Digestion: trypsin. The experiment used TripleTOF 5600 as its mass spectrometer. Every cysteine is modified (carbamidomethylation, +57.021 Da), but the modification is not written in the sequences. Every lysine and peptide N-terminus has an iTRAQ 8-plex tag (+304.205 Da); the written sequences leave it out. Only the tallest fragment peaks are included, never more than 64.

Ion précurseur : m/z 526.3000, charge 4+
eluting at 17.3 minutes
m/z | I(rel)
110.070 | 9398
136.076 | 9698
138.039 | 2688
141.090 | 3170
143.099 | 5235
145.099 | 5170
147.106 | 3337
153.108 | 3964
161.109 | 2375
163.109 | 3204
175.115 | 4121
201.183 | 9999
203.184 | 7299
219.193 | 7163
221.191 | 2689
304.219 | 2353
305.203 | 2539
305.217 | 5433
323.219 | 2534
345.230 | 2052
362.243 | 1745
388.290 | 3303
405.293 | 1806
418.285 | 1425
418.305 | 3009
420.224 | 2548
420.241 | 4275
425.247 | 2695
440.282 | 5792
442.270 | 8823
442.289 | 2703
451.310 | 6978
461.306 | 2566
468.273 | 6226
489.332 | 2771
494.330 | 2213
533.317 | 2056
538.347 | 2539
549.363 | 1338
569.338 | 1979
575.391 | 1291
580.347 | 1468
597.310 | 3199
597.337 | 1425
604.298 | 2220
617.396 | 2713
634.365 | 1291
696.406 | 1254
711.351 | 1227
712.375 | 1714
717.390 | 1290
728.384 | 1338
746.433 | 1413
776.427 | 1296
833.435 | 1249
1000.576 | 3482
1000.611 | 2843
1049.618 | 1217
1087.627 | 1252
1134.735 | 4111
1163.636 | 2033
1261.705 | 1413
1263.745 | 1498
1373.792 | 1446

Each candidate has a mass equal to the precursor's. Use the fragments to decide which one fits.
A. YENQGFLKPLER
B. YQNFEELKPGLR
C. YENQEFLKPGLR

Choice C (YENQEFLKPGLR). Per candidate, the matched b and y ions number 5 for A, 5 for B and 9 for C.

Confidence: near certain, 99%
Annotated peaks:
ion	m/z
y1	175.12
y3	345.23
y4	442.27
y6++	494.33
y7	1134.74
y8	1263.75
y9++	696.41
b1	468.27
b2	597.31
b3	711.35
y4-NH3	425.25
y9-H2O	1373.79
a1	440.28
Imm-Y	136.08